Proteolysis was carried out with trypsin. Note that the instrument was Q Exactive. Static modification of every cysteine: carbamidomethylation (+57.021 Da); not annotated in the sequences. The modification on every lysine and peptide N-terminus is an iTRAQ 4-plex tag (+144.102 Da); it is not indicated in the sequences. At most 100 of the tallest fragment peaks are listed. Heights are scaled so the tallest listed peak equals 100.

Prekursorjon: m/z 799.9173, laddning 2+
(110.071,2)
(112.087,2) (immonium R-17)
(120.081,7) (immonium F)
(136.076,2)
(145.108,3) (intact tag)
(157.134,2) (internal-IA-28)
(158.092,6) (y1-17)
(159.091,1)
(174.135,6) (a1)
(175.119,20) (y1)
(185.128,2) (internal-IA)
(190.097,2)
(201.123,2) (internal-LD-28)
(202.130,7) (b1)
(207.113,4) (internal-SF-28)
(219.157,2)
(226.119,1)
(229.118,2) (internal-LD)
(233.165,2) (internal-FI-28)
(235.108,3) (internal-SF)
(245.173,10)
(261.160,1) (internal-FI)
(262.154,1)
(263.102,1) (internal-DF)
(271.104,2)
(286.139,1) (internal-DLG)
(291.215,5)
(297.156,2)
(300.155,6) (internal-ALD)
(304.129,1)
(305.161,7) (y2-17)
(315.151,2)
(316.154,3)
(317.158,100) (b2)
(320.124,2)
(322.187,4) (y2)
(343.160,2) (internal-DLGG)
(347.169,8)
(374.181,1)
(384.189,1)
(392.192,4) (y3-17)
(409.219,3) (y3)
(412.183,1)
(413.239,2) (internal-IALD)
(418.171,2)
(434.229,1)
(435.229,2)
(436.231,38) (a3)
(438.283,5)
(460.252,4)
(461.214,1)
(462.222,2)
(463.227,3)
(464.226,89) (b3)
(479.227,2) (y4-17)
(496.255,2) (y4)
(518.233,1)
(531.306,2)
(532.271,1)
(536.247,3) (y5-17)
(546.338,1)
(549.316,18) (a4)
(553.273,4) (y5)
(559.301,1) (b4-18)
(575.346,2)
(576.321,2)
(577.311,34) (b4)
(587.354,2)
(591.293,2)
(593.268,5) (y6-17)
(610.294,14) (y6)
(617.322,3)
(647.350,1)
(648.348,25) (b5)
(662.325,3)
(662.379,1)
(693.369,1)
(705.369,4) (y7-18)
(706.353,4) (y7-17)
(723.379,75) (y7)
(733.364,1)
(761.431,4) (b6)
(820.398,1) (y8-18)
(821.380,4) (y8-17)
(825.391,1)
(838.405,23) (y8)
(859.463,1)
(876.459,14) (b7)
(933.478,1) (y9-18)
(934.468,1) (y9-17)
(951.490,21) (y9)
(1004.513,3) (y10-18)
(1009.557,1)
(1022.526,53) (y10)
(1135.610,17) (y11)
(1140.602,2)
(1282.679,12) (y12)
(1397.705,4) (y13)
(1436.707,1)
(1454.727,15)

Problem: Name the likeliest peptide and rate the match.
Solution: {"GDFIALDLGGSSFR": "99%"}

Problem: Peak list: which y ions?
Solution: y1, y2, y3, y4, y5, y6, y7, y8, y9, y10, y11, y12 and y13.

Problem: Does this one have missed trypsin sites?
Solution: No missed cleavages.

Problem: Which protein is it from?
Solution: Hexokinase-1 (Hk1, P17710), residues 134 to 147.